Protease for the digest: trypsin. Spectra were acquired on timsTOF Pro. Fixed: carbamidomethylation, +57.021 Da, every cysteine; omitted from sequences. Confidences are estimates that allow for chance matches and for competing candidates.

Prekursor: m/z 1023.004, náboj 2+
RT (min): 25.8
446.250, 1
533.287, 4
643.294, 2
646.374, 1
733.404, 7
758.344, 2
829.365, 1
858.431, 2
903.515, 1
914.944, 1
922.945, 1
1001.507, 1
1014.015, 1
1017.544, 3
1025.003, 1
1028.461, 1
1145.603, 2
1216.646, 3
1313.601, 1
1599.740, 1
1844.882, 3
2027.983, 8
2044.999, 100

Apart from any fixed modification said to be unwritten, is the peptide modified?
No, none to report.

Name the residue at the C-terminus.
Lysine, K.

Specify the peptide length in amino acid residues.
Length: 20 residues.

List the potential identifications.
SIEQGQDAAQNAVSLSVAEK
Est. probability: 99%

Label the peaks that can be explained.
446.250 -> y4 | 533.287 -> y5 +S | 646.374 -> y6 +L | 733.404 -> y7 +S | 903.515 -> y9 +AV | 1017.544 -> y10 +N | 1145.603 -> y11 +Q | 1216.646 -> y12 +A | 858.431 -> y17²⁺ | 1844.882 -> y18 +E | 922.945 -> y18²⁺ | 643.294 -> b6 | 758.344 -> b7 +D | 829.365 -> b8 +A | 1028.461 -> b10 +AQ | 1599.740 -> b16 | 1014.015 -> parent-H2O²⁺ | 2044.999 -> parent

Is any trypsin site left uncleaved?
Zero.